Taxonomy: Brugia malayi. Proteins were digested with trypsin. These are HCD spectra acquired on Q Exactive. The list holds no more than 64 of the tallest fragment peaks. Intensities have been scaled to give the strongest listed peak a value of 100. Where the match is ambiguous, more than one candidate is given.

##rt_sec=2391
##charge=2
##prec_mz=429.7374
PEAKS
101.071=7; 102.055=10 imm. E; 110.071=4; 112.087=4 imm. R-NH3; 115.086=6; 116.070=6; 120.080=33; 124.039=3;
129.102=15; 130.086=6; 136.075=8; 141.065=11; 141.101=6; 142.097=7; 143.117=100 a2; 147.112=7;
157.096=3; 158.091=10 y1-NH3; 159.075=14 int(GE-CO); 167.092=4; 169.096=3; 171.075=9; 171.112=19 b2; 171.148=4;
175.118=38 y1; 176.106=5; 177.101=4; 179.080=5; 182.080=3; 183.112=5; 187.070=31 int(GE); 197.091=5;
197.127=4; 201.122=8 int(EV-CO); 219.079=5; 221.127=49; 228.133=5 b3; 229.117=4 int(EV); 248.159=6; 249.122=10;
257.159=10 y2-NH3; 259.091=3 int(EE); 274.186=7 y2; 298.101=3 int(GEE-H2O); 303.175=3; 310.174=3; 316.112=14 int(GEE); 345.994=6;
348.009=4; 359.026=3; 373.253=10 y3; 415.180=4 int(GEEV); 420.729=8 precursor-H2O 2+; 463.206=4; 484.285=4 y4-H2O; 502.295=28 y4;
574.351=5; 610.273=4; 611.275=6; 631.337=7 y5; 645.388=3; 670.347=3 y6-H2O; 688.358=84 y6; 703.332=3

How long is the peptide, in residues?
8 residues long.

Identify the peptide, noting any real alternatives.
GLGEEVVR, 0.99